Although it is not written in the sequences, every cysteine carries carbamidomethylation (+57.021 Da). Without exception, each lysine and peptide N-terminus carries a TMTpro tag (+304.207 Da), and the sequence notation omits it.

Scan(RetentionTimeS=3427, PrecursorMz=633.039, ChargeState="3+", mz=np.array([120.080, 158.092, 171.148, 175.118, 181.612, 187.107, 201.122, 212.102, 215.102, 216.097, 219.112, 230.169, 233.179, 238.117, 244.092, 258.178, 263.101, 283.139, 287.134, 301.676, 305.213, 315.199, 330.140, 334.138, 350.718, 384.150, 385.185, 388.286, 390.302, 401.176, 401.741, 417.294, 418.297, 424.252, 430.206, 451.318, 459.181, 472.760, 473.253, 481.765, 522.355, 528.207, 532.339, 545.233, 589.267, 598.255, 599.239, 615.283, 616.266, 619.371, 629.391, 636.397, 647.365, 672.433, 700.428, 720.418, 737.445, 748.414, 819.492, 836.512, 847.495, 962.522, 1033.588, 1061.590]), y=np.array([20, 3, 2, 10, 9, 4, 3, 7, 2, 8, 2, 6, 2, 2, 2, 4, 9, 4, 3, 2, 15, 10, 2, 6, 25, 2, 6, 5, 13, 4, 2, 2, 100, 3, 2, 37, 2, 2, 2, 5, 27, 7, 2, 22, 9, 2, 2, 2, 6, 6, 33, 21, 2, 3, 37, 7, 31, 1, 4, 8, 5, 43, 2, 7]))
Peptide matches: {"IPNAFDVVTNAK": "near certain, 99%"}
Elemental formula: C74[13C]14H143N17[15N]4O24
Share of listed intensity explained: 77%
Backbone bonds with an ion: 10 of 11
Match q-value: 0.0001
Taxon: Homo sapiens
Stretches of unproven order: P2-N3
Peak assignments:
imm(F) 120.080
DV-CO internal 187.107
VT internal 201.122
PN internal 212.102
DV internal 215.102
TN internal 216.097
AF internal 219.112
FD internal 263.101
PNA internal 283.139
TNA internal 287.134
whole tag 305.213
AFD internal 334.138
a1 390.302
b1 418.297
PNAF internal 430.206
y1 451.318
y2 522.355
PNAFD internal 545.233
y3-NH3 619.371
b3 629.391
y3 636.397
a4 672.433
b4 700.428
y4-NH3 720.418
y4 737.445
y5-NH3 819.492
y5 836.512
b5 847.495
b6 962.522
y7-NH3 1033.588
b7 1061.590

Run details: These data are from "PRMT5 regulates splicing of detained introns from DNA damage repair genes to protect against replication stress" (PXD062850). Organism(s): Homo sapiens. Sample conditions: material: Merkel cell carcinoma cells. Cleavage enzyme: trypsin. Measured on Orbitrap Eclipse (HCD).